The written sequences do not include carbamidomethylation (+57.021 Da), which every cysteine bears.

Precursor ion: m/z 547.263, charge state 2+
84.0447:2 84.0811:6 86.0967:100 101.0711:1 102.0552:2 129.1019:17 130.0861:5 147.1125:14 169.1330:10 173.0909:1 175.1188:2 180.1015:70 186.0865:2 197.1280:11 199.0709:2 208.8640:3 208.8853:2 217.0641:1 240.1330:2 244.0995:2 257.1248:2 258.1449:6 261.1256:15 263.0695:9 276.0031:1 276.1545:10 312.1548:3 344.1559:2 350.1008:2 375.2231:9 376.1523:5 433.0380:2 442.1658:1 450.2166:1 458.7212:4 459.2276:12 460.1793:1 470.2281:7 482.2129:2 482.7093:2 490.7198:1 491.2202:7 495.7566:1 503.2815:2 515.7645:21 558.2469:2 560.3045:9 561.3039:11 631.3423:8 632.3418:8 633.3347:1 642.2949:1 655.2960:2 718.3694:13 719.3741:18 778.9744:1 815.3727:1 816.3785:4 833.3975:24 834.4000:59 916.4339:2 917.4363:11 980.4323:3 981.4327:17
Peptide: IM[Oxidation]DSAGQVEK, almost certain
Modifications: oxidation on M2
Elemental formula: C44H76N12O18S
Intensity explained: 49%
Order not fixed by the main ion series: none
Ions assigned:
mz,ion
147.1125,y1+
276.1545,y2+
375.2231,y3+
503.2815,y4+
560.3045,y5+
631.3423,y6+
718.3694,y7+
833.3975,y8+
980.4323,y9+
490.7198,y9++
261.1256,b2+
376.1523,b3+
129.1019,y1-H2O+
130.0861,y1-NH3+
258.1449,y2-H2O+
816.3785,y8-NH3+
916.4339,y9-CH4SO+
458.7212,y9-CH4SO++
197.1280,b2-CH4SO+
312.1548,b3-CH4SO+
257.1248,AGQ internal
344.1559,SAGQ internal
350.1008,M[Oxidation]DS internal
84.0447,immonium E-H2O
84.0811,immonium K-NH3
86.0967,immonium L/I
101.0711,immonium Q
102.0552,immonium E

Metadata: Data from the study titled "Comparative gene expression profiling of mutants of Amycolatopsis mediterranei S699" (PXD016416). The sample derives from Amycolatopsis mediterranei S699. enzyme=trypsin. Data acquired on Q Exactive.